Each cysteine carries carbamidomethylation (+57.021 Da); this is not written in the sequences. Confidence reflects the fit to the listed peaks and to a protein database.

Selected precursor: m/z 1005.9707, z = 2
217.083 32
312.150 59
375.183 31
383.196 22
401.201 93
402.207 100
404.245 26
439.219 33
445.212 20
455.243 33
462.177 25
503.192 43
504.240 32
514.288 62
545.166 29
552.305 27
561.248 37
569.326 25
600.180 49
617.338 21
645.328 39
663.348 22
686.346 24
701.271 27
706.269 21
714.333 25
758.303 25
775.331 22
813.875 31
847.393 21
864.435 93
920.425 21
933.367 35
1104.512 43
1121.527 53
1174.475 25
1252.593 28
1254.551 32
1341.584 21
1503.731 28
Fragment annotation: 404.25 [y4]; 663.35 [y6 +MQ]; 864.44 [y8 +NS]; 1121.53 [y10 +QE]; 401.20 [b4]; 514.29 [b5 +I]; 645.33 [b6 +M]; 847.39 [y8-NH3]; 1104.51 [y10-NH3]; 312.15 [b3-H2O]; 383.20 [b4-H2O]; 617.34 [a6]; 445.21 [internal EAIM]; 503.19 [internal NMQE]
Possible sequences:
1) ISEAIMNMQENSMQVSAK, probability 90%
Modified residues: none
Backbone bonds with an ion: 7 of 17
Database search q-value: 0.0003
Species: Mus musculus

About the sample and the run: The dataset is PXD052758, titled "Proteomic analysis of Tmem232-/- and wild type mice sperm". Species: Mus musculus. Experimental condition: material: sperm from caudal epididymis; time: 8 weeks old; multiplexed genotypes: Tmem232 knockout and wild type. The enzyme used for digestion was trypsin. MS instrument: timsTOF Pro. Charge deconvolution was applied to those fragments whose charge was readable.